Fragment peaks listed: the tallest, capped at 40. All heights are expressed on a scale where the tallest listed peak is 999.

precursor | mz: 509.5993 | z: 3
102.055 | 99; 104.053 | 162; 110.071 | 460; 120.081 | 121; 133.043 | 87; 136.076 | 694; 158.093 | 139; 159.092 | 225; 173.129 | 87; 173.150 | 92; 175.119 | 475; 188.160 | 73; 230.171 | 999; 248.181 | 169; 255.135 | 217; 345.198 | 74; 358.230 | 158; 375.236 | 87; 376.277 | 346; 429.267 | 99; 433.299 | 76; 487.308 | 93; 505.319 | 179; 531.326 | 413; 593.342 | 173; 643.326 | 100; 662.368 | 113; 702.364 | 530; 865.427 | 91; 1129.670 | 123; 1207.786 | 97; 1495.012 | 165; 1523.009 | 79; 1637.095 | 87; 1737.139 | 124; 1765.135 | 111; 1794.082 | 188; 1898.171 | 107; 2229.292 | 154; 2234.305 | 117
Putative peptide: (tmt)-QATGDYMGVSLR, probability 0.99
Mods: a TMT 6/10/11-plex tag on the N-terminus | Molecular formula: C62[13C]4H108N17[15N]O21S | Theoretical neutral mass: 1525.7762 Da | Precursor error: -0.1 ppm | Explained intensity: 50% | Cleavages seen: 7 of 11 | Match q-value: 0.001 | Observed mass: 1525.776 Da
Fragment annotation:
102.055 | 99 = n/a; 104.053 | 162 = Imm-M; 110.071 | 460 = n/a; 120.081 | 121 = n/a; 133.043 | 87 = n/a; 136.076 | 694 = Imm-Y; 158.093 | 139 = y1-17; 159.092 | 225 = n/a; 173.129 | 87 = n/a; 173.150 | 92 = n/a; 175.119 | 475 = y1; 188.160 | 73 = n/a; 230.171 | 999 = cleaved tag; 248.181 | 169 = n/a; 255.135 | 217 = n/a; 345.198 | 74 = n/a; 358.230 | 158 = b1; 375.236 | 87 = y3; 376.277 | 346 = n/a; 429.267 | 99 = b2; 433.299 | 76 = n/a; 487.308 | 93 = n/a; 505.319 | 179 = n/a; 531.326 | 413 = y5; 593.342 | 173 = n/a; 643.326 | 100 = n/a; 662.368 | 113 = y6; 702.364 | 530 = b5; 865.427 | 91 = b6; 1129.670 | 123 = n/a; 1207.786 | 97 = n/a; 1495.012 | 165 = n/a; 1523.009 | 79 = n/a; 1637.095 | 87 = n/a; 1737.139 | 124 = n/a; 1765.135 | 111 = n/a; 1794.082 | 188 = n/a; 1898.171 | 107 = n/a; 2229.292 | 154 = n/a; 2234.305 | 117 = n/a

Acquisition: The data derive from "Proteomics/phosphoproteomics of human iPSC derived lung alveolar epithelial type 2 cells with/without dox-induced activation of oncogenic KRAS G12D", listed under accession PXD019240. The sample originates from Homo sapiens. The sample: strain: iPSC line with NKX2-1 GFP and SFTPC tdTomato reporters; material: iPSC-derived alveolar epithelial type 2 cells; genotype: doxycycline-inducible KRAS G12D in AAVS1; extract: whole proteome; tmt mix: doxycycline vs vehicle. Cleaved with trypsin. Instrument of acquisition: Q Exactive HF-X. Fragments with a clear isotope pattern were recalculated as singly charged ions.